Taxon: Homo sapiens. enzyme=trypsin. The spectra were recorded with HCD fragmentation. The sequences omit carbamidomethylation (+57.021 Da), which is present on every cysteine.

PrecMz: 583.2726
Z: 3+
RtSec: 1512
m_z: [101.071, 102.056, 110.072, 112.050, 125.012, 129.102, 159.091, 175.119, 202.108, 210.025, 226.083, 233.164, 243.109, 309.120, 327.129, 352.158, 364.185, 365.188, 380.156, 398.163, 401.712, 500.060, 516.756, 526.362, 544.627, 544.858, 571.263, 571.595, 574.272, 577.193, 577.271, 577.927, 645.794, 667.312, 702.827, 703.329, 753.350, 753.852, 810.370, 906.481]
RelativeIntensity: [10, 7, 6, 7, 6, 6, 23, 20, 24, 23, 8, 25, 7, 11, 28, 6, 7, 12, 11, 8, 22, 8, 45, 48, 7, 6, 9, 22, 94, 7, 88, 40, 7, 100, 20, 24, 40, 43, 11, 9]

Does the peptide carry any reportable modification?
No, nothing to report.

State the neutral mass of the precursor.
Multiplying (m/z − 1.00728) by 3 gives a neutral mass of 1746.796 Da.

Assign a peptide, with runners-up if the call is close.
#1 QNTAWDTETSPRGER, probability 0.99

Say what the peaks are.
a_1: 101.07
imm. E: 102.06
imm. W: 159.09
y_1: 175.12
b_2-NH3: 226.08
b_2: 243.11
b_3-NH3: 327.13
b_4-NH3: 398.16
y_7 2+: 401.71
y_9 2+: 516.76
y_10 2+: 574.27
prec-H2O 3+: 577.27
y_11 2+: 667.31
y_12 2+: 702.83
y_12 2+ iso1: 703.33
y_13 2+: 753.35
y_13 2+ iso1: 753.85
y_14 2+: 810.37

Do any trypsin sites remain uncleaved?
Yes, 1: after R12.